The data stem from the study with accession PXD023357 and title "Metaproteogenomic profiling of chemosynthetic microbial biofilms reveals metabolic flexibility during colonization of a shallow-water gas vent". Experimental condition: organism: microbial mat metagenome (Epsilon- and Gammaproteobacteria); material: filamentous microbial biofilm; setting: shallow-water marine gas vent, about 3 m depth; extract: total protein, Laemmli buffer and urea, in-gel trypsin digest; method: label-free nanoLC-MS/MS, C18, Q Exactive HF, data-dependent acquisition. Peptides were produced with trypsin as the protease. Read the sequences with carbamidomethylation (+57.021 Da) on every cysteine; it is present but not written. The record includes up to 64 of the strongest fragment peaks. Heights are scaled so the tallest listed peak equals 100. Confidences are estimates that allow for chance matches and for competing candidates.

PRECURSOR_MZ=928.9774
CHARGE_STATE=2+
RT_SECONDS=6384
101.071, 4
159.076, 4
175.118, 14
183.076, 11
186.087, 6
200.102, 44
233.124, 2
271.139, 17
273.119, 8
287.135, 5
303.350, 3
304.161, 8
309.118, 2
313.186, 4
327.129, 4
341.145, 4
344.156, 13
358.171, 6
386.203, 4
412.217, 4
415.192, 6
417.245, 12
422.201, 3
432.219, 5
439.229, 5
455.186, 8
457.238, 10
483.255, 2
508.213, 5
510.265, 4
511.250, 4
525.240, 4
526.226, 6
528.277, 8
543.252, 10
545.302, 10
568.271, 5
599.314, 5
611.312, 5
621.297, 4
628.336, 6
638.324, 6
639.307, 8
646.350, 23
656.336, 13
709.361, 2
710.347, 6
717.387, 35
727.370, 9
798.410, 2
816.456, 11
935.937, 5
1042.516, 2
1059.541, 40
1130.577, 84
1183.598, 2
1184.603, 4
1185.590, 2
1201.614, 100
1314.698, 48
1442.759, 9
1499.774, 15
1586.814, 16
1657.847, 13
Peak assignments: imm. Q at 101.071; int. AS at 159.076; y1 at 175.118; b2-NH3 at 183.076; int. GQ at 186.087; b2 at 200.102; b3 at 271.139; int. SGQ at 273.119; y2-NH3 at 287.135; y2 at 304.161; int. QLA at 313.186; b4-NH3 at 341.145; int. QASG at 344.156; b4 at 358.171; int. SGQL at 386.203; b5 at 415.192; y3 at 417.245; b6-H2O at 525.240; b6-NH3 at 526.226; y4-NH3 at 528.277; b6 at 543.252; y4 at 545.302; y5-H2O at 628.336; b7-H2O at 638.324; b7-NH3 at 639.307; y5 at 646.350; b7 at 656.336; b8-H2O at 709.361; b8-NH3 at 710.347; y6 at 717.387; b8 at 727.370; b9 at 798.410; y7 at 816.456; y9-NH3 at 1042.516; y9 at 1059.541; y10 at 1130.577; y11-H2O at 1183.598; y11 at 1201.614; y12 at 1314.698; y13 at 1442.759; y14 at 1499.774; y15 at 1586.814; y16 at 1657.847
Assignment: AQASGQLAAENVATQLER
Assignment confidence: 0.99
Modifications: none
Chemical formula: C76H129N25O29
Calculated mass: 1855.9388 Da
Matched intensity: 88%
Cleavages seen: 15 of 17